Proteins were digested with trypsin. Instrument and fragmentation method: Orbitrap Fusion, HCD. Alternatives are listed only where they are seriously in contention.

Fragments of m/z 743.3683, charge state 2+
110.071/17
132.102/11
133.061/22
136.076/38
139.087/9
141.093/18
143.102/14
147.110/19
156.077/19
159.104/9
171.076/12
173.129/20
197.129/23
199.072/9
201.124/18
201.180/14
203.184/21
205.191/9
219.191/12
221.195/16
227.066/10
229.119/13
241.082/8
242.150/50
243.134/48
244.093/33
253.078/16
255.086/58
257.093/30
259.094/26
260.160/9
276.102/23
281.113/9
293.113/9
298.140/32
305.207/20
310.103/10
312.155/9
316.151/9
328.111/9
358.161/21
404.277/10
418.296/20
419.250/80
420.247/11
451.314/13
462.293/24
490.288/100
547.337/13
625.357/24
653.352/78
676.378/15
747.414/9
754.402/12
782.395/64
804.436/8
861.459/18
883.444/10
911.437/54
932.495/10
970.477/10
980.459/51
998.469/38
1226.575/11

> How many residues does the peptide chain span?
Its length is 10 residues.

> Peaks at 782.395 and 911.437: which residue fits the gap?
The spacing of 129.042 matches glutamate (E), whose residue mass is 129.043.

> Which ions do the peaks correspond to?
132.102 y1 +L, 260.160 y2 +Q, 419.250 b1 +[+304.2054]-N, 490.288 b2 +A, 653.352 b3 +Y, 782.395 b4 +E, 911.437 b5 +E, 998.469 b6 +S, 1226.575 b8 +LD, 242.150 y2-H2O, 243.134 y2-NH3, 358.161 y3-NH3, 980.459 b6-H2O, 462.293 a2, 625.357 a3, 754.402 a4, 883.444 a5, 970.477 a6, 173.129 internal SL-CO, 201.124 internal SL, 229.119 internal LD, 244.093 internal DQ, 293.113 internal YE, 298.140 internal SLD-H2O, 316.151 internal SLD, 136.076 imm(Y)

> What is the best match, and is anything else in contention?
[+304.2054]-NAYEESLDQL
Estimated confidence: 0.99

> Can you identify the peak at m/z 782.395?
m/z 782.395 is due to b4, that is, the first 4 residues (NAYE), charge 1+.

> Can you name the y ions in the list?
y1 and y2.

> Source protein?
Myosin-2 (MYH2, Q9TV63), residues 1490 to 1499; the same sequence is also encoded elsewhere (other genes: 12).